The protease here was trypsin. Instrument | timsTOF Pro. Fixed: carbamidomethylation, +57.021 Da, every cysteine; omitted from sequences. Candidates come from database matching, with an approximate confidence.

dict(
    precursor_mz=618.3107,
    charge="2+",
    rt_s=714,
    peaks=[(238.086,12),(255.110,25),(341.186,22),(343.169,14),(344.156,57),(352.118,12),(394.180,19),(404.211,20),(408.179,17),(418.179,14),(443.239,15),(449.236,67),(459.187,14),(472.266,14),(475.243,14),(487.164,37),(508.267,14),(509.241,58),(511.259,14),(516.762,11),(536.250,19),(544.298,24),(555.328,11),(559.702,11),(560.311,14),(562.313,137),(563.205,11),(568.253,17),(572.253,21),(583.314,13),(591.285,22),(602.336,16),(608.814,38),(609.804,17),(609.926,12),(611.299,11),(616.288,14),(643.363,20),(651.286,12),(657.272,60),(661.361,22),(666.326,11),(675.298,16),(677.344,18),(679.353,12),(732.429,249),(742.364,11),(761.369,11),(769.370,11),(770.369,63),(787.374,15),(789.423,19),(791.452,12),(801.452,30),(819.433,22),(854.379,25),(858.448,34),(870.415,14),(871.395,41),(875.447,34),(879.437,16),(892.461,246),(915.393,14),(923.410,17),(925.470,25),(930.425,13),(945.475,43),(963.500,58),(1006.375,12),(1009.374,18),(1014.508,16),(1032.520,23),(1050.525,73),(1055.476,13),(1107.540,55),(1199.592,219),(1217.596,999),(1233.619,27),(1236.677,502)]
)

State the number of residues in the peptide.
It has 12 residues.

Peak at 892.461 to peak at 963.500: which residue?
The difference is 71.039, which corresponds to alanine (A), residue mass 71.037.

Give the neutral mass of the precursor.
Result 1234.607 Da; calc: (m/z − 1.00728) × 2.

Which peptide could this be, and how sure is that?
QGSACLGLTSNK
Chance of being right: 99%

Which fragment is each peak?
255.110 = b3-H2O, 344.156 = b4, 449.236 = y4, 487.164 = b5-NH3, 516.762 = y10-H2O^2, 562.313 = y5, 609.804 = prec-NH3^2, 657.272 = b7-NH3, 732.429 = y7, 769.370 = b8-H2O, 787.374 = b8, 870.415 = b9-H2O, 871.395 = b9-NH3, 892.461 = y8, 945.475 = y9-H2O, 963.500 = y9, 1032.520 = y10-H2O, 1050.525 = y10, 1107.540 = y11

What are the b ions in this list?
b4 and b8.

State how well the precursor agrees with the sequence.
The calculated m/z comes out at 618.3061, for an error of +7.5 ppm.

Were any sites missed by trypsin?
No missed cleavages.

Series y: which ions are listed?
y4, y5, y7, y8, y9, y10 and y11.